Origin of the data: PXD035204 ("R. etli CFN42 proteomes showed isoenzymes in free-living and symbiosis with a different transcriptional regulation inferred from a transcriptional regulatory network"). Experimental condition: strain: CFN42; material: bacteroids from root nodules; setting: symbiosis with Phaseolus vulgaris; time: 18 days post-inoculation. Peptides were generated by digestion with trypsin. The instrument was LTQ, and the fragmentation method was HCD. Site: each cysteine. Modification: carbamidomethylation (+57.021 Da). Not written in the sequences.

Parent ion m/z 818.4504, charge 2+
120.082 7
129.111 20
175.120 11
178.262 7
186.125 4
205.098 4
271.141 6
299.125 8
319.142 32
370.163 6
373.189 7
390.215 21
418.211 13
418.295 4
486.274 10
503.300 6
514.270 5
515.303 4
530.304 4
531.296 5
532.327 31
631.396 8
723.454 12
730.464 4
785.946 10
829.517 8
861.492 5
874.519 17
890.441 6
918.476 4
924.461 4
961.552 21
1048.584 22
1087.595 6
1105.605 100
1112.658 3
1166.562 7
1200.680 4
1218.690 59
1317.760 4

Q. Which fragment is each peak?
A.
F immonium: 120.082
y1: 175.120
b2: 205.098
internal GNV: 271.141
b3: 319.142
a4: 390.215
b4: 418.211
a5: 503.300
b5-NH3: 514.270
y4-NH3: 515.303
b5: 531.296
y4: 532.327
y5: 631.396
y6: 730.464
y8: 874.519
y9: 961.552
y10: 1048.584
y11-H2O: 1087.595
y11: 1105.605
y12-H2O: 1200.680
y12: 1218.690
y13: 1317.760

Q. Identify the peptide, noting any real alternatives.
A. FGNVLGSSGSVVPLFR
Posterior probability: 0.99

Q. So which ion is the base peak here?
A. m/z 1105.605 corresponds to y11, i.e. the last 11 residues (GSSGSVVPLFR), charge 1+.

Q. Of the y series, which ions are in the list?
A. y1, y4, y5, y6, y8, y9, y10, y11, y12 and y13.